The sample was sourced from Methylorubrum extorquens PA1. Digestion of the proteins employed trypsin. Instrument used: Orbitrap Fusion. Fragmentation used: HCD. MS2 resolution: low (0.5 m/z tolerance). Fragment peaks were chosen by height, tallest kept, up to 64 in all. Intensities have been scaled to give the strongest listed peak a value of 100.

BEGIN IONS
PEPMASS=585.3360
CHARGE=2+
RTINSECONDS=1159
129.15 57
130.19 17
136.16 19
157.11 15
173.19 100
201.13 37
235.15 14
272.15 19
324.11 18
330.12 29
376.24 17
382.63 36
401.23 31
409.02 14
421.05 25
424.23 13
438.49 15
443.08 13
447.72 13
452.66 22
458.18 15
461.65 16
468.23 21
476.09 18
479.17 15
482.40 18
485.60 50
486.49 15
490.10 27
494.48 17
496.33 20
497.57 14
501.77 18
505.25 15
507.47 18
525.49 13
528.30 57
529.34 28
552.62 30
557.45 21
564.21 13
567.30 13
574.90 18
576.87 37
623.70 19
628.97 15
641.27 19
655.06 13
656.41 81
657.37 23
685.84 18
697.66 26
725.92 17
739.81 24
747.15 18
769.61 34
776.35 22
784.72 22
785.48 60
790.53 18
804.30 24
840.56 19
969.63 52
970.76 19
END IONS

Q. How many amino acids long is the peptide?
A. A total of 11 residues.

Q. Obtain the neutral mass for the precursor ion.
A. Computed: 1168.657 Da. Method: (m/z − 1.00728) × 2.

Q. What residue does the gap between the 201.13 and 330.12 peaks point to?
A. The gap is 128.99, which matches glutamate (E), residue mass 129.04.

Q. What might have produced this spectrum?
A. TVEALKAANPR, 0.99

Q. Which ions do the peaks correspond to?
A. 157.11 -> y1-18, 173.19 -> a2, 201.13 -> b2, 272.15 -> y2, 330.12 -> b3, 401.23 -> b4, 485.60 -> y9(2+), 496.33 -> b5-18, 528.30 -> y5, 656.41 -> y6, 657.37 -> y6 13C, 769.61 -> y7, 840.56 -> y8, 969.63 -> y9, 970.76 -> y9 13C

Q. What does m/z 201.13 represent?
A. The peak at m/z 201.13 is the ion b2, which here means the first 2 residues (TV), charge 1+.